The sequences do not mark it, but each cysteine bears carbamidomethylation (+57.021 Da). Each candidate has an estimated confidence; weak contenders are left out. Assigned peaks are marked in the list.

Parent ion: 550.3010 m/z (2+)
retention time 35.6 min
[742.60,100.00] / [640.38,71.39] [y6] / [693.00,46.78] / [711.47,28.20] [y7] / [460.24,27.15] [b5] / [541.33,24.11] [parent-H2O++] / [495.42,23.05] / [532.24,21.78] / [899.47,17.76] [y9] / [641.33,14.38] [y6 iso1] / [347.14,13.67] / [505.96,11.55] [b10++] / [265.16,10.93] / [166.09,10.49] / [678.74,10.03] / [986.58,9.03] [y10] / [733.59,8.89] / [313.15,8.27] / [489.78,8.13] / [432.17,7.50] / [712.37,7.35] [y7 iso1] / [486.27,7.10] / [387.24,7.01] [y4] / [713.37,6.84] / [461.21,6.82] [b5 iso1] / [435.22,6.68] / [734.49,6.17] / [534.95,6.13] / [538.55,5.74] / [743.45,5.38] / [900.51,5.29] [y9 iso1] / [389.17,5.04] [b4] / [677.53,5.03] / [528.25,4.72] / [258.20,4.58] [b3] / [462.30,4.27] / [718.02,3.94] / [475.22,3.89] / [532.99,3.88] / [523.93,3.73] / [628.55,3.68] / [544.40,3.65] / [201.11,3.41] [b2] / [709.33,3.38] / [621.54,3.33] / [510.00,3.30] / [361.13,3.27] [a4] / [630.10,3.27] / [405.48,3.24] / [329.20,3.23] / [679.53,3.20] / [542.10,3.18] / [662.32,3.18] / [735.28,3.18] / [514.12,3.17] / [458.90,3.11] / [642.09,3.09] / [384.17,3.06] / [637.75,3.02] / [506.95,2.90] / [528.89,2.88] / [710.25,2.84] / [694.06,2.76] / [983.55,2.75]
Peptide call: ISGMAPRPSLA (confidence 99%)
Modifications: none | Molecular formula: C47H82N14O14S | Mass error: +1.7 ppm | Intensity explained: 37% | Bond coverage: 7 of 10 | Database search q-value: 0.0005 | Organism: Homo sapiens | Cleavage: one end was not made by the enzyme

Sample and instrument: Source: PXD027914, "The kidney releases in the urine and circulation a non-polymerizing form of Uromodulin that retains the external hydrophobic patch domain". Taxonomy: Homo sapiens. Sample conditions: method: Orbitrap Fusion Lumos, chymotrypsin digest, CID. Digestion: chymotrypsin. Method used for fragmentation: CID. Fragments were measured at unit resolution, so match them within 0.5 m/z.